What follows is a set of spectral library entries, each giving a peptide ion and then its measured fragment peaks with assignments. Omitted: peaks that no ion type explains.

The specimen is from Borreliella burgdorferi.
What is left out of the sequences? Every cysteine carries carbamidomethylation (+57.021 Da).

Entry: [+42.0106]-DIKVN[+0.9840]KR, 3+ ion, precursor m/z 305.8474
84.081 <698> = imm K-17
86.097 <804> = imm L/I
88.040 <28> = imm D
112.087 <26> = imm R-17
143.598 <24> = y2-17(2+)
158.093 <24> = y1-17
175.119 <329> = y1
243.134 <182> = a2
259.159 <51> = y4(2+)
286.188 <51> = y2-17
303.215 <999> = y2
401.215 <47> = y3-17
418.242 <253> = y3
500.284 <28> = y4-17
517.310 <305> = y4
ID confidence: 99%

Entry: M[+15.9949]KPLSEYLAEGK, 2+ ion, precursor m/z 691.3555
129.102 <974> = y1-18
130.086 <100> = y1-17
136.076 <69> = imm Y
147.113 <225> = y1
204.134 <177> = y2
212.140 <412> = b2-64
276.138 <208> = b2
316.150 <82> = y3-17
404.214 <83> = y4
517.298 <92> = y5
553.790 <72> = y10(2+)
659.347 <82> = precursor-64(2+)
896.437 <215> = y8
1009.523 <70> = y9
1106.573 <999> = y10
ID confidence: 99%

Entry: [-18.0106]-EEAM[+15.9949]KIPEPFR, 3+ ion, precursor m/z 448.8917
102.055 <32> = imm E
120.081 <45> = imm F
175.119 <207> = y1
199.108 <147> = internal PE-28
210.124 <70> = y3(2+)
213.088 <73> = a2
217.135 <38> = internal PF-28
219.080 <65> = internal AM[+15.9949]
227.103 <145> = internal PE
241.083 <84> = b2
245.129 <38> = internal PF
276.138 <119> = internal M[+15.9949]K
284.125 <39> = a3
305.162 <56> = y2-17
312.120 <173> = b3
314.167 <38> = y5-18(2+)
322.189 <83> = y2
323.173 <70> = y5(2+)
347.176 <66> = internal AM[+15.9949]K
401.231 <40> = y3-18
402.215 <147> = y3-17
419.241 <999> = y3
459.156 <238> = b4
523.253 <196> = b5-64
530.274 <106> = y4-18
548.285 <125> = y4
587.251 <104> = b5
627.327 <46> = y5-18
628.315 <32> = y5-17
636.337 <136> = b6-64
645.337 <919> = y5
672.341 <56> = a6
682.324 <59> = b6-18
700.335 <225> = b6
758.421 <42> = y6
ID confidence: 99%